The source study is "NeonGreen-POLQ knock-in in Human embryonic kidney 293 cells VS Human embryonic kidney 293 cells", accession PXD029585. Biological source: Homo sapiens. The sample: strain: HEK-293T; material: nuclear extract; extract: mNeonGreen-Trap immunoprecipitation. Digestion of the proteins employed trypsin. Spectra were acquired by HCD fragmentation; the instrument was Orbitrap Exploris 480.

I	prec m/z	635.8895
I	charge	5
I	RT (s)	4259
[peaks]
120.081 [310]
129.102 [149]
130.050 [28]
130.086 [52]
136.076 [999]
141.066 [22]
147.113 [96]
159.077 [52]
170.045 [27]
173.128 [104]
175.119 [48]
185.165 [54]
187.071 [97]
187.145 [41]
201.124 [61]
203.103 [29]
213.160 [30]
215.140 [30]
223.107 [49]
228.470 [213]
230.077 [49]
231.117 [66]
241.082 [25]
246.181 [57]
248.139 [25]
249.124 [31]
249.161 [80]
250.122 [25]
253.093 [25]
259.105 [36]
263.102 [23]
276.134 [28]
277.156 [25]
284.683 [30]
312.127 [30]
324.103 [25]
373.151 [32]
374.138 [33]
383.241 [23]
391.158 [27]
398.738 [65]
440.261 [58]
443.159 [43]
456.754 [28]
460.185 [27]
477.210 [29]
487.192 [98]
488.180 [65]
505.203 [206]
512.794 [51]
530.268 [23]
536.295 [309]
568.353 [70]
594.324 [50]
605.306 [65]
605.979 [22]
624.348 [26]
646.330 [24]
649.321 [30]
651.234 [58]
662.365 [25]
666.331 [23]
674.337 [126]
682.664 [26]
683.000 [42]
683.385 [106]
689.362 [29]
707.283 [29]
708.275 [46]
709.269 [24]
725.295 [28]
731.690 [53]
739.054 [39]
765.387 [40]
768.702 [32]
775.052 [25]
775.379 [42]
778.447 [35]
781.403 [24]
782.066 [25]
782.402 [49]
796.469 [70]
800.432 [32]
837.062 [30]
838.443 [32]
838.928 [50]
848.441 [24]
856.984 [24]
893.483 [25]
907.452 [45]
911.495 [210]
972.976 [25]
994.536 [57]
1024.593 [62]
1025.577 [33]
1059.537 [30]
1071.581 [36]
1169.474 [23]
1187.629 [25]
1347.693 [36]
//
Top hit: QFDNYGEEFTMHDTIGCYLDIDKGHVK
How sure: confident, 99%
Could also be: none found
Modified residues: none
Formula: C140H203N35O46S2
Calculated mass: 3174.4063 Da
Share of listed intensity explained: 71%
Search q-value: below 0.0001
Protein's organism: Homo sapiens
Measured neutral mass: 3174.411 Da
Peak identities: 120.08 = Imm-F | 129.10 = y1-H2O | 130.09 = y1-NH3 | 136.08 = Imm-Y | 147.11 = y1 | 159.08 = internal-GE-CO | 187.07 = internal-GE | 187.15 = internal-TI-CO | 215.14 = internal-TI | 228.47 = y6+++ | 230.08 = internal-DN | 246.18 = y2 | 248.14 = a2 | 249.12 = internal-FT | 249.16 = internal-YL-CO | 253.09 = internal-HD | 259.11 = b2-NH3 | 263.10 = internal-FD | 276.13 = b2 | 277.16 = internal-YL | 284.68 = y5++ | 324.10 = internal-GCY | 373.15 = b3-H2O | 374.14 = b3-NH3 | 383.24 = y3 | 391.16 = b3 | 398.74 = y7++ | 440.26 = y4 | 477.21 = a4 | 487.19 = b4-H2O | 488.18 = b4-NH3 | 505.20 = b4 | 512.79 = y9++ | 568.35 = y5 | 594.32 = y10++ | 605.31 = y16+++ | 651.23 = b5-NH3 | 674.34 = y12++ | 682.66 = y18+++ | 683.00 = y18+++ 13C | 683.39 = y6 | 707.28 = b6-H2O | 708.28 = b6-NH3 | 725.30 = b6 | 731.69 = y19+++ | 778.45 = y7-H2O | 781.40 = y14++ | 796.47 = y7 | 838.93 = y15++ | 893.48 = y8-H2O | 907.45 = y16++ | 911.50 = y8 | 972.98 = y17++ | 1024.59 = y9 | 1187.63 = y10 | 1347.69 = y12